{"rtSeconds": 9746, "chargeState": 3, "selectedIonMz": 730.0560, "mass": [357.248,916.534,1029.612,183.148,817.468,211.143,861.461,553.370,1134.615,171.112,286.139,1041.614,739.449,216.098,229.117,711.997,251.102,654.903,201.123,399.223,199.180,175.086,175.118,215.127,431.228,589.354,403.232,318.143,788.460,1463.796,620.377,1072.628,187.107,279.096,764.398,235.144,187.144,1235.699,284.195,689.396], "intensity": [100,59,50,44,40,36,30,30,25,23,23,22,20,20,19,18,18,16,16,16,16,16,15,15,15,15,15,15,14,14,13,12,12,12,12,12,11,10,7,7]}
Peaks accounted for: 357.248 (y3 +PLK); 553.370 (y5 +PV); 739.449 (y6 +W); 764.398 (y12++); 171.112 (b2 +LG); 284.195 (b3 +L); 399.223 (b4 +D); 1072.628 (y9-CH4SO); 1463.796 (y12-CH4SO); 286.139 (internal GLD)
Proposed peptides:
1) LGLDYVDLYLM(ox)HWPVPLK | high, 90%
PTMs: oxidation on M11
Elemental formula: C106H158N22O26S
Calculated monoisotopic mass: 2187.1438 Da
Precursor mass error: +1.1 ppm
Matched intensity: 29%
Protein match: Aldehyde reductase YPR1 (YPR1, Q12458)
Protein positions: 101-118
Residues whose order the peaks leave open: L1-G2, Y5-V6, D7-H12, P14-V15, P16-K18
Apparently also in the isolation window: YGPLLVDIIDITK, 2+, precursor 730.42. Ions: 318.143 (b3); 431.228 (b4); 589.354 (y5); 817.468 (y7); 916.534 (y8); 1029.612 (y9)

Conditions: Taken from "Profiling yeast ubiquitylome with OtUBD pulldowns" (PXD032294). This sample is of Saccharomyces cerevisiae origin. Sample conditions: material: whole cell lysate, affinity pulldown eluate; medium: YPD; time: mid-exponential phase. The digest was prepared with trypsin. The mass spectrometer used for acquisition was Q Exactive.